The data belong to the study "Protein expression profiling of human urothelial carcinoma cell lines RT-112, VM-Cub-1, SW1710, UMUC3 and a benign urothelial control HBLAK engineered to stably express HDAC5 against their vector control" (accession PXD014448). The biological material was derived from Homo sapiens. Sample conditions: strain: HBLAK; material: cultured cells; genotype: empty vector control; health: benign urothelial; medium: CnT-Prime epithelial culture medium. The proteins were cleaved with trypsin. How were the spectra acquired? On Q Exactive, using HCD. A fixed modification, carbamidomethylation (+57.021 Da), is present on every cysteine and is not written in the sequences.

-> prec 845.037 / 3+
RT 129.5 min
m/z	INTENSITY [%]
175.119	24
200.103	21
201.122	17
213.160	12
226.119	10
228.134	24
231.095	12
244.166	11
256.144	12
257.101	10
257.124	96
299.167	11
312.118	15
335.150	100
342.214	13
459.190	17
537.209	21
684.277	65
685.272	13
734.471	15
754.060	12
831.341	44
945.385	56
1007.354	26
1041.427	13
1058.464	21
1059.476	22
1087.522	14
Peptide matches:
1. AQGLPWSCTMEDVLNFFSDCR (good, 90%)
Modified residues: only the fixed ones; Chemical formula: C109H161N29O35S3; Monoisotopic mass: 2532.0872 Da; Explained intensity: 70%; Cleavages seen: 9 of 20; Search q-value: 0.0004; Protein: G-rich sequence factor 1 (GRSF1, Q12849); Residues: 154-174; Residues whose order the peaks leave open: A1-Q2, L4-V13, S18-D19
Explained peaks: y1 = 175.119 | b2 = 200.103 | int VL = 213.160 | int LN = 228.134 | b3 = 257.124 | y2 = 335.150 | y4 = 537.209 | y5 = 684.277 | y6 = 831.341 | y7 = 945.385 | y8 = 1058.464 | y8 M+1 = 1059.476